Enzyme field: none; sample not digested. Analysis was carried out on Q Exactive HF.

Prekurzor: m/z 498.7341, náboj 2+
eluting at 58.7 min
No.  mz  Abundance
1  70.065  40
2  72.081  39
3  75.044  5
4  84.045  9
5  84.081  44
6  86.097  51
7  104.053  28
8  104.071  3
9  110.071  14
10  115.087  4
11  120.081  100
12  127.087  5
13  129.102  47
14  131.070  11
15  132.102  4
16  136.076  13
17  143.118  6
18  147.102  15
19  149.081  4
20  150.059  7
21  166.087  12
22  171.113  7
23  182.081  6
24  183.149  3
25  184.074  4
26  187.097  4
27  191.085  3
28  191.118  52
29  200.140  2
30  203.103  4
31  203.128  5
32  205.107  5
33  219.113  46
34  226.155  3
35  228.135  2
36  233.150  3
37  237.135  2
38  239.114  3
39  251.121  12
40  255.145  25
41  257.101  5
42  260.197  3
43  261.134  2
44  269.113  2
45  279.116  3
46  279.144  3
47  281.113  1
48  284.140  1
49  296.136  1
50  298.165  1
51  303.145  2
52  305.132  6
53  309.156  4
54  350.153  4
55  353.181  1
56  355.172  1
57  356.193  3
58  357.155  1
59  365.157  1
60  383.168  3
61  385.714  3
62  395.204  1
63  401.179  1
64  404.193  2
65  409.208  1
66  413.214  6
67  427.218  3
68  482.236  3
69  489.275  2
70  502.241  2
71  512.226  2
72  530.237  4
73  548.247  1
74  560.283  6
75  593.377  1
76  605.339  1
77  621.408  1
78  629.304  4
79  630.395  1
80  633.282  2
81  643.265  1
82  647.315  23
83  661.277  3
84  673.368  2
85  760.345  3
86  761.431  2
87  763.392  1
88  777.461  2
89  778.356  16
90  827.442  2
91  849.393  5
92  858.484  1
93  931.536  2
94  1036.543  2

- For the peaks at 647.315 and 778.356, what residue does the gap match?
  With a residue mass of 131.040, methionine (M) matches the gap of 131.041.

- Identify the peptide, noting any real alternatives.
  FAMFSGTHV, probability 99%

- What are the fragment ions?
  - 72.081: V immonium
- 104.053: M immonium
- 110.071: H immonium
- 120.081: F immonium
- 191.118: a2
- 219.113: b2
- 237.135: y2-H2O
- 239.114: int. TH
- 251.121: int. MF-CO
- 255.145: y2
- 279.116: int. MF
- 296.136: int. GTH
- 350.153: b3
- 356.193: y3
- 383.168: int. SGTH
- 395.204: y4-H2O
- 413.214: y4
- 482.236: y5-H2O
- 629.304: y6-H2O
- 647.315: y6
- 760.345: y7-H2O
- 778.356: y7
- 849.393: y8

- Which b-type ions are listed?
  b2 and b3.

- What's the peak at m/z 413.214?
  That's y4 at m/z 413.214, in other words the last 4 residues (GTHV), charge 1+.

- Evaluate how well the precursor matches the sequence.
  theoretical_mz=498.7340; error=+0.2 ppm.